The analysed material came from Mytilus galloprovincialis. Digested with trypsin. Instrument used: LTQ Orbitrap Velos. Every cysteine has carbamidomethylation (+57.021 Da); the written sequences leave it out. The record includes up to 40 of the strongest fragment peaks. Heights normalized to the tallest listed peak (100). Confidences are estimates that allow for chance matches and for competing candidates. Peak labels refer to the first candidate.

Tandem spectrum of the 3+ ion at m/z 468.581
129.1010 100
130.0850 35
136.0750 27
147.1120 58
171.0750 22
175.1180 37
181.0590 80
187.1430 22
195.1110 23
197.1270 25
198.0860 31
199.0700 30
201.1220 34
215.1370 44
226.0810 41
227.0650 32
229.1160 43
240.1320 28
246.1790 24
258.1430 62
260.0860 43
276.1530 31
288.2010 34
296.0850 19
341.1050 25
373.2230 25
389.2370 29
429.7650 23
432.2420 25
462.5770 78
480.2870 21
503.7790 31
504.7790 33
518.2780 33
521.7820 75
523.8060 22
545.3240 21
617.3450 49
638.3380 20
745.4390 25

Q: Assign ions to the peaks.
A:
- 129.1010: y1-H2O
- 462.5770: prec-H2O^3
- 258.1430: y2-H2O
- 147.1120: y1
- 617.3450: y5
- 215.1370: int. TL
- 229.1160: int. VE
- 226.0810: b2-H2O
- 130.0850: y1-NH3
- 201.1220: int. VE-CO
- 518.2780: y4
- 227.0650: b2-NH3
- 276.1530: y2
- 389.2370: y3
- 341.1050: b3-NH3
- 745.4390: y6
- 197.1270: int. TL-H2O
- 373.2230: y6^2
- 429.7650: y7^2
- 523.8060: y9^2
- 187.1430: int. TL-CO
- 480.2870: y8^2
- 638.3380: y11^2

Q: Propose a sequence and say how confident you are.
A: QDNSTLKVELEK
ID confidence: 99%
Other candidates: -

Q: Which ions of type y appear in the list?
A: y1, y2, y3, y4, y5, y6, y7, y8, y9 and y11.

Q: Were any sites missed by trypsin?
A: The peptide has 1, after K7.